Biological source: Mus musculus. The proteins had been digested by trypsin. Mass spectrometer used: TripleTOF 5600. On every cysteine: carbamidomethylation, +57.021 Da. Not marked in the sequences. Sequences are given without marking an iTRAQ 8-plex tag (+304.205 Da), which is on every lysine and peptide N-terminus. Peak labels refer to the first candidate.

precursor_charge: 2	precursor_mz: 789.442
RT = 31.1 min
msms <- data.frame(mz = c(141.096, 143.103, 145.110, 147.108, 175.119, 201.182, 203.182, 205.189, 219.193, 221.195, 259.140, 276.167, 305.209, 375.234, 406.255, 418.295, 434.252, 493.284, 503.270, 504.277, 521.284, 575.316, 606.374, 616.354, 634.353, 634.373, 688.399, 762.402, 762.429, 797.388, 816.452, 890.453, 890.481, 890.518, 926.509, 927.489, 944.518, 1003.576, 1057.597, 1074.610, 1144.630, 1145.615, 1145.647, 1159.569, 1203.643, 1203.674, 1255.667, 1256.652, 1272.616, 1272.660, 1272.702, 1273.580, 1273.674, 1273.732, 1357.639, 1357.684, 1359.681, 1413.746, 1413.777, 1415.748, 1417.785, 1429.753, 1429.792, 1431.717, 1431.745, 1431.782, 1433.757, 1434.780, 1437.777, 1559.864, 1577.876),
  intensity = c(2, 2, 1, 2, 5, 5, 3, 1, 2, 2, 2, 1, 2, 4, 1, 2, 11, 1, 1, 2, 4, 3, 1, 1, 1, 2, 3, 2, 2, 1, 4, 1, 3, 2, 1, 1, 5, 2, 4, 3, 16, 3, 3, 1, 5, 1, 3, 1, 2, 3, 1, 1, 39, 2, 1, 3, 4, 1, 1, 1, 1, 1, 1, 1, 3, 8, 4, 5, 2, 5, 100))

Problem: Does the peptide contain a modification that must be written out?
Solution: None to report.

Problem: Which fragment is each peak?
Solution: 175.119 y1; 276.167 y2; 375.234 y3; 504.277 y4; 575.316 y5; 688.399 y6; 816.452 y7; 944.518 y8; 1057.597 y9; 1144.630 y10; 434.252 b1; 521.284 b2; 634.373 b3; 762.429 b4; 890.481 b5; 1003.576 b6; 1074.610 b7; 1203.643 b8; 259.140 y2-NH3; 926.509 y8-H2O; 927.489 y8-NH3; 503.270 b2-H2O; 616.354 b3-H2O; 406.255 a1; 493.284 a2; 606.374 a3; 1577.876 precursor

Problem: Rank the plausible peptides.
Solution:
#1 ESLQQLAEVTR, probability 99%

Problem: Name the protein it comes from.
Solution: Glucosidase 2 subunit beta (Prkcsh, O08795), residues 125 to 135.

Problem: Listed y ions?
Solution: y1, y2, y3, y4, y5, y6, y7, y8, y9 and y10.